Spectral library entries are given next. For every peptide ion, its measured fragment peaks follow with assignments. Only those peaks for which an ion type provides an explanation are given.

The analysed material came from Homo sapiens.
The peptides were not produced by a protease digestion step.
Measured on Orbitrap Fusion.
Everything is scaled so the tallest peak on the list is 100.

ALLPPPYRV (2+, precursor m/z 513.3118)
• 86.097   24 [immonium L/I]
• 118.086   2 [y1]
• 136.076   4 [immonium Y]
• 157.134   7 [a2]
• 185.129   9 [b2]
• 298.213   5 [b3]
• 437.252   5 [y3]
• 517.278   2 [y4-NH3]
• 534.304   9 [y4]
• 614.331   3 [y5-NH3]
• 631.358   26 [y5]
• 728.409   100 [y6]
• 841.496   13 [y7]
Match confidence: 0.99

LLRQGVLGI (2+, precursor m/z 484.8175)
• 86.096   30 [immonium L/I]
• 132.102   6 [y1]
• 171.113   4 [y2-H2O]
• 189.123   13 [y2]
• 199.181   3 [a2]
• 227.176   2 [b2]
• 302.208   4 [y3]
• 383.277   3 [b3]
• 540.362   2 [a5]
• 568.358   7 [b5]
• 639.431   25 [a6]
• 667.426   31 [b6]
• 742.457   8 [y7]
• 752.514   14 [a7]
• 780.509   34 [b7]
• 809.536   4 [a8]
• 837.530   21 [b8]
• 855.540   3 [y8]
• 968.625   100 [precursor]
Match confidence: 0.99

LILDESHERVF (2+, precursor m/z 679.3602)
• 199.181   5 [a2]
• 227.176   2 [b2]
• 421.257   1 [y3]
• 550.299   1 [y4]
• 687.358   1 [y5]
• 774.389   3 [y6]
• 903.432   4 [y7]
• 1018.458   8 [y8]
• 1093.566   1 [b9]
• 1131.540   14 [y9]
• 1192.632   1 [b10]
• 1244.627   3 [y10]
• 1357.711   100 [precursor]
Match confidence: 0.99

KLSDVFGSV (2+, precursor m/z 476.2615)
• 86.096   7 [immonium L/I]
• 117.066   3 [GS-CO internal]
• 118.086   46 [y1]
• 120.081   29 [immonium F]
• 145.061   8 [GS internal]
• 187.108   7 [y2-H2O]
• 205.097   3 [FG internal]
• 205.119   27 [y2]
• 214.192   2 [a2]
• 242.187   5 [b2]
• 244.129   11 [y3-H2O]
• 262.140   12 [y3]
• 292.129   3 [FGS internal]
• 302.135   4 [SDV internal]
• 311.209   2 [b3-H2O]
• 316.151   3 [LSD internal]
• 329.219   6 [b3]
• 391.198   5 [y4-H2O]
• 408.717   4 [b8-H2O^2]
• 409.210   14 [y4]
• 415.219   2 [LSDV internal]
• 426.236   3 [b4-H2O]
• 444.248   10 [b4]
• 449.204   3 [SDVF internal]
• 508.278   2 [y5]
• 515.319   8 [a5]
• 525.304   4 [b5-H2O]
• 543.314   40 [b5]
• 662.388   6 [a6]
• 672.370   3 [b6-H2O]
• 690.383   43 [b6]
• 710.336   3 [y7]
• 719.409   4 [a7]
• 729.394   4 [b7-H2O]
• 747.403   53 [b7]
• 806.439   6 [a8]
• 816.425   21 [b8-H2O]
• 834.434   100 [b8]
• 951.517   55 [precursor]
Match confidence: 0.99

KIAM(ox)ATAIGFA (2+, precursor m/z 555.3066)
• 84.081   22 [immonium K-NH3]
• 86.097   50 [immonium L/I]
• 90.055   4 [y1]
• 120.082   100 [immonium F]
• 143.118   4 [IG-CO internal]
• 171.114   4 [IG internal]
• 177.104   22 [GF-CO internal]
• 205.098   10 [GF internal]
• 237.125   14 [y2]
• 294.147   13 [y3]
• 407.233   4 [y4]
• 437.254   5 [b9^2]
• 501.777   4 [b10-H2O^2]
• 632.345   5 [b6]
• 703.386   26 [b7]
• 816.471   50 [b8]
• 873.493   86 [b9]
• 1020.571   65 [b10]
• 1109.608   67 [precursor]
Match confidence: 0.99

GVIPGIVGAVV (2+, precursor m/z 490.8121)
• 86.096   67 [immonium L/I]
• 118.086   21 [y1]
• 129.102   13 [a2]
• 143.118   2 [GI-CO internal]
• 155.081   16 [PG internal]
• 157.097   11 [b2]
• 171.113   2 [GI internal]
• 217.155   10 [y2]
• 228.134   7 [VGA internal]
• 268.166   20 [IPG internal]
• 270.181   20 [b3]
• 327.203   6 [y4-H2O]
• 339.239   5 [a4]
• 345.214   1 [y4]
• 367.234   8 [b4]
• 396.261   4 [a5]
• 424.256   9 [b5]
• 444.282   15 [y5]
• 495.293   21 [PGIVGA internal]
• 509.345   3 [a6]
• 537.340   16 [b6]
• 636.408   7 [b7]
• 693.429   7 [b8]
• 711.439   100 [y8]
• 764.467   32 [b9]
• 824.523   3 [y9]
• 863.535   42 [b10]
Match confidence: 0.99